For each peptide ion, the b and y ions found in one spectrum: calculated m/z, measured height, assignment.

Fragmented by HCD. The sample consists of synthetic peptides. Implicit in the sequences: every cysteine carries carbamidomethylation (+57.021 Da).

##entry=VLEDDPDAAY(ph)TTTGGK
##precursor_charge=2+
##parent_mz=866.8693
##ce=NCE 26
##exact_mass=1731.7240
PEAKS
[1161.4824, 100] <y_11>
[581.2448, 44] <y_11²⁺>
[572.2562, 35] <b_5>
[213.1598, 31] <b_2>
[1391.5363, 27] <y_13>
[878.3655, 21] <y_8>
[807.3284, 20] <y_7>
[760.7930, 19] <y_14²⁺>
[949.4026, 16] <y_9>
[342.2024, 9] <b_3>
[261.1557, 7] <y_3>
[564.2988, 7] <y_6>
[1276.5093, 7] <y_12>
[1520.5789, 7] <y_14>
[638.7583, 6] <y_12²⁺>
[362.2034, 5] <y_4>
[457.2293, 5] <b_4>
[463.2511, 5] <y_5>
[1064.4296, 5] <y_10>
[147.1128, 4] <y_1>

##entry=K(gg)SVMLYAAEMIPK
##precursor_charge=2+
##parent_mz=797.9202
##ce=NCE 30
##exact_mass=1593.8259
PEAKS
[244.1656, 100] <y_2>
[429.2456, 29] <b_3>
[922.4703, 27] <y_8>
[1166.5948, 24] <y_10>
[1035.5543, 16] <y_9>
[330.1772, 15] <b_2>
[759.4069, 15] <y_7>
[1352.6953, 15] <y_12>
[560.2861, 13] <b_4>
[673.3702, 12] <b_5>
[1107.5503, 12] <b_9>
[1265.6632, 12] <y_11>
[147.1128, 10] <y_1>
[1238.5908, 10] <b_10>
[836.4335, 9] <b_6>
[1351.6748, 9] <b_11>
[357.2496, 8] <y_3>
[688.3698, 7] <y_6>
[907.4706, 7] <b_7>
[488.2901, 5] <y_4>
[978.5077, 5] <b_8>
[617.3327, 4] <y_5>
[454.2390, 3] <b_7²⁺>
[489.7575, 3] <b_8²⁺>
[554.2788, 3] <b_9²⁺>

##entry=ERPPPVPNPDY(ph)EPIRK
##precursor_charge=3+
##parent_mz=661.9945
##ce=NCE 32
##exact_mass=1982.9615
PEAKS
[676.3777, 100] <b_6>
[549.2550, 60] <y_8²⁺>
[1097.5027, 48] <y_8>
[654.8029, 28] <y_10²⁺>
[887.4734, 22] <b_8>
[240.6319, 12] <b_4²⁺>
[289.1583, 11] <b_5²⁺>
[885.4230, 11] <y_6>
[513.3508, 9] <y_4>
[1308.5984, 9] <y_10>
[286.1510, 8] <b_2>
[383.2037, 8] <b_3>
[1000.4500, 7] <y_7>
[606.2764, 5] <y_9²⁺>
[1211.5457, 5] <y_9>
[849.9162, 4] <y_14²⁺>
[303.2139, 3] <y_2>
[387.2189, 3] <b_7²⁺>
[443.2151, 3] <y_6²⁺>
[642.3933, 3] <y_5>
[338.6925, 2] <b_6²⁺>
[480.2565, 2] <b_4>
[801.3898, 2] <y_13²⁺>

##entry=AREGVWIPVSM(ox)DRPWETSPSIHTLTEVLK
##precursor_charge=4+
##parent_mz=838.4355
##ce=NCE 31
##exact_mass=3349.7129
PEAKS
[699.3573, 100] <b_6>
[812.4413, 94] <b_7>
[803.4873, 81] <y_7>
[147.1128, 71] <y_1>
[470.7767, 61] <y_8²⁺>
[940.5462, 55] <y_8>
[1206.0942, 42] <b_21²⁺>
[619.3611, 39] <y_11²⁺>
[1057.5099, 35] <b_18²⁺>
[1149.5522, 35] <b_20²⁺>
[260.1969, 26] <y_2>
[998.1589, 26] <b_26³⁺>
[513.2780, 23] <b_5>
[702.4396, 23] <y_6>
[963.4700, 23] <b_16²⁺>
[359.2653, 19] <y_3>
[350.1823, 16] <b_6²⁺>
[847.1002, 16] <y_22³⁺>
[883.7675, 16] <b_23³⁺>
[589.3555, 13] <y_5>
[757.3826, 13] <b_13²⁺>
[850.0849, 13] <b_22³⁺>
[955.1447, 13] <b_25³⁺>
[1013.9938, 13] <b_17²⁺>
[1031.1818, 13] <b_27³⁺>
[1237.7151, 13] <y_11>
[921.4622, 10] <b_24³⁺>
[1041.8655, 10] <y_27³⁺>
[1270.1467, 10] <y_22²⁺>
[488.3079, 6] <y_4>
[909.4941, 6] <b_8>

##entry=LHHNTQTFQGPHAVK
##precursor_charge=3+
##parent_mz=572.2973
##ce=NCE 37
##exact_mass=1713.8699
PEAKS
[251.1503, 100] <b_2>
[608.3515, 99] <y_6>
[147.1128, 51] <y_1>
[388.2092, 40] <b_3>
[883.4785, 36] <y_8>
[984.5261, 35] <y_9>
[551.3300, 31] <y_5>
[317.2183, 28] <y_3>
[603.2997, 27] <b_5>
[366.1828, 24] <b_6²⁺>
[454.2773, 23] <y_4>
[302.1535, 22] <b_5²⁺>
[736.4100, 22] <y_7>
[416.7067, 21] <b_7²⁺>
[832.4060, 19] <b_7>
[502.2521, 18] <b_4>
[246.1812, 15] <y_2>
[490.2408, 14] <b_8²⁺>
[304.6794, 12] <y_6²⁺>
[732.8707, 7] <y_13²⁺>
[699.8367, 5] <b_12²⁺>
[1327.6753, 5] <y_12>

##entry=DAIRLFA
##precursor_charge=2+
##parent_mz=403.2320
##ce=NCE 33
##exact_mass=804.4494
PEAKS
[619.3926, 100] <y_5>
[456.2565, 56] <b_4>
[506.3085, 45] <y_4>
[569.3406, 27] <b_5>
[187.0713, 18] <b_2>
[237.1234, 18] <y_2>
[228.6319, 7] <b_4²⁺>
[690.4297, 7] <y_6>
[716.4090, 7] <b_6>
[253.6579, 2] <y_4²⁺>
[300.1554, 1] <b_3>

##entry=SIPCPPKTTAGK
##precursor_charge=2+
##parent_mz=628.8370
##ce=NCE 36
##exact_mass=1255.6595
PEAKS
[799.4672, 100] <y_8>
[400.2372, 18] <y_8²⁺>
[702.4145, 15] <y_7>
[1056.5507, 13] <y_10>
[528.7789, 10] <y_10²⁺>
[201.1234, 8] <b_2>
[480.2526, 6] <y_9²⁺>
[959.4979, 6] <y_9>
[477.2667, 5] <y_5>
[147.1128, 3] <y_1>
[204.1343, 3] <y_2>
[351.7109, 3] <y_7²⁺>
[605.3617, 3] <y_6>
[376.2191, 2] <y_4>
[275.1714, 1] <y_3>

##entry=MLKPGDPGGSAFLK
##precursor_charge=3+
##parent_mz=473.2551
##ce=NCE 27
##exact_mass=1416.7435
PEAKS
[388.7187, 100] <y_8²⁺>
[587.3168, 59] <y_12²⁺>
[679.3774, 54] <y_7>
[776.4301, 42] <y_8>
[523.2693, 41] <y_11²⁺>
[642.3279, 36] <b_6>
[1045.5312, 28] <y_11>
[622.3559, 26] <y_6>
[643.8588, 22] <y_13²⁺>
[147.1128, 13] <y_1>
[245.1318, 11] <b_2>
[321.6676, 9] <b_6²⁺>
[260.1969, 8] <y_2>
[565.3344, 8] <y_5>
[478.3024, 7] <y_4>
[527.3010, 6] <b_5>
[407.2653, 5] <y_3>
[373.2268, 4] <b_3>
[370.1940, 3] <b_7²⁺>
[398.7047, 3] <b_8²⁺>
[948.4785, 3] <y_10>
[283.1708, 2] <y_5²⁺>
[427.2155, 2] <b_9²⁺>
[446.2322, 2] <y_9²⁺>
[470.2795, 1] <b_4>
[579.7842, 1] <b_12²⁺>
[1158.5612, 1] <b_12>

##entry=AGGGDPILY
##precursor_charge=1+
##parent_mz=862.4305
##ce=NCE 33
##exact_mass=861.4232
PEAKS
[568.2725, 100] <b_7>
[358.1357, 74] <b_5>
[505.3021, 47] <y_4>
[681.3566, 42] <b_8>
[295.1652, 31] <y_2>
[455.1885, 15] <b_6>
[243.1088, 5] <b_4>
[186.0873, 3] <b_3>
[129.0659, 2] <b_2>
[182.0812, 2] <y_1>
[408.2493, 2] <y_3>

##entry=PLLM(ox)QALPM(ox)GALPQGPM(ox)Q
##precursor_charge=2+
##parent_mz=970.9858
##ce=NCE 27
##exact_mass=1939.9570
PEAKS
[673.2974, 100] <y_6>
[783.4433, 46] <b_7>
[1268.6741, 38] <b_12>
[448.1860, 27] <y_4>
[1158.5282, 27] <y_11>
[391.1646, 17] <y_3>
[670.3593, 14] <b_6>
[1155.5901, 12] <b_11>
[786.3815, 11] <y_7>
[1493.7855, 7] <b_14>
[599.3221, 6] <b_5>
[147.0764, 5] <y_1>
[471.2636, 5] <b_4>
[1550.8069, 5] <b_15>
[914.4400, 4] <y_9>
[1027.5315, 4] <b_9>
[1084.5530, 3] <b_10>
[211.1441, 2] <b_2>
[294.1118, 2] <y_2>
[576.2446, 2] <y_5>
[1271.6123, 2] <y_12>

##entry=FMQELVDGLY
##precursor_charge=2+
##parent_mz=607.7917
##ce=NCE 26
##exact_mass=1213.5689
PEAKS
[182.0812, 100] <y_1>
[920.4182, 44] <b_8>
[1033.5023, 24] <b_9>
[748.3698, 15] <b_6>
[649.3014, 12] <b_5>
[295.1652, 10] <y_2>
[467.2137, 10] <y_4>
[407.1747, 7] <b_3>
[536.2173, 7] <b_4>
[566.2820, 5] <y_5>
[352.1867, 4] <y_3>

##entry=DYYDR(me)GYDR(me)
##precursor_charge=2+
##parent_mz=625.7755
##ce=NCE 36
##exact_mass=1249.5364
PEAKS
[568.2620, 100] <y_8²⁺>
[347.6852, 76] <y_5²⁺>
[189.1346, 74] <y_1>
[524.2463, 43] <y_4>
[1062.4163, 34] <b_8>
[279.0975, 23] <b_2>
[947.3893, 15] <b_7>
[784.3260, 8] <b_6>
[405.1987, 6] <y_6²⁺>
[486.7303, 6] <y_7²⁺>
[467.2249, 5] <y_3>
[304.1616, 4] <y_2>
[442.1609, 4] <b_3>
[727.3046, 3] <b_5>
[557.1878, 2] <b_4>

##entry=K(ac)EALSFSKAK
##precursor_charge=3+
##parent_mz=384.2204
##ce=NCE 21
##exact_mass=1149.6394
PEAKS
[433.2769, 100] <y_4>
[371.1925, 52] <b_3>
[580.3453, 51] <y_5>
[667.3774, 48] <y_6>
[426.2529, 45] <y_8²⁺>
[484.2766, 34] <b_4>
[571.3086, 28] <b_5>
[290.6763, 27] <y_5²⁺>
[334.1923, 27] <y_6²⁺>
[300.1554, 25] <b_2>
[490.7742, 25] <y_9²⁺>
[346.2449, 14] <y_3>
[217.1421, 13] <y_4²⁺>
[218.1499, 11] <y_2>
[390.7343, 10] <y_7²⁺>
[147.1128, 7] <y_1>
[286.1579, 5] <b_5²⁺>
[780.4614, 5] <y_7>
[718.3770, 3] <b_6>
[502.7742, 2] <b_9²⁺>